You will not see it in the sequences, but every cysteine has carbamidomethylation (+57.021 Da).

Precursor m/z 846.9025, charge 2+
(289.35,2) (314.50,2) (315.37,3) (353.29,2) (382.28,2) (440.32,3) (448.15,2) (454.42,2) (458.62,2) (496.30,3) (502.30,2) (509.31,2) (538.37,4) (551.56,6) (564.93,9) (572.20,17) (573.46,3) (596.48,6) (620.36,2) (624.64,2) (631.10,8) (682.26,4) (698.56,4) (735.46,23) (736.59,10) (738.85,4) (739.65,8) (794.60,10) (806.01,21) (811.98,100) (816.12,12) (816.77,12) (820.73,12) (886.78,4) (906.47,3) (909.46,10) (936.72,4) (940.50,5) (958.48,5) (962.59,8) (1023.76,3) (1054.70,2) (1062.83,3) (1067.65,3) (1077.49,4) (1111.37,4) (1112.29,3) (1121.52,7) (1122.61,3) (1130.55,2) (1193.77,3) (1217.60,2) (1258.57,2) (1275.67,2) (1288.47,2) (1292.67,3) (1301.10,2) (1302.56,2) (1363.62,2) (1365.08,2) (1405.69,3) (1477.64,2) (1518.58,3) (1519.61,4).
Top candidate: SELGDGGDKVYPYHR (99%)
Modified residues: none; Formula: C74H109N21O25; Intensity explained: 27%; Backbone bonds with an ion: 7 of 14; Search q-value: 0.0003; Protein: YLP motif-containing protein 1 (Ylpm1, D3YWX2); Organism: Mus musculus; Measured neutral mass: 1691.790 Da
Identified fragments: y4 (572.20), y5 (735.46), y7 (962.59), y8 (1077.49), y10^2+ (596.48), y13^2+ (738.85), b5 (502.30), b10 (958.48), b11 (1121.52), b14 (1518.58), y14-H2O^2+ (794.60), b10-H2O (940.50), y5 isotope (736.59), b11 isotope (1122.61), b14 isotope (1519.61)

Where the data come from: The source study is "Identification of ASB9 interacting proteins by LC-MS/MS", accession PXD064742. Sample organism: Mus musculus. Sample details: material: testis lysate; treatment: immunoprecipitation with anti-ASB9 antibody; extract: ASB9 immunoprecipitate, in-gel digest. Digestion protease: trypsin. Data acquired on LTQ Orbitrap Velos. Expect fragment mass errors of up to 0.5 m/z.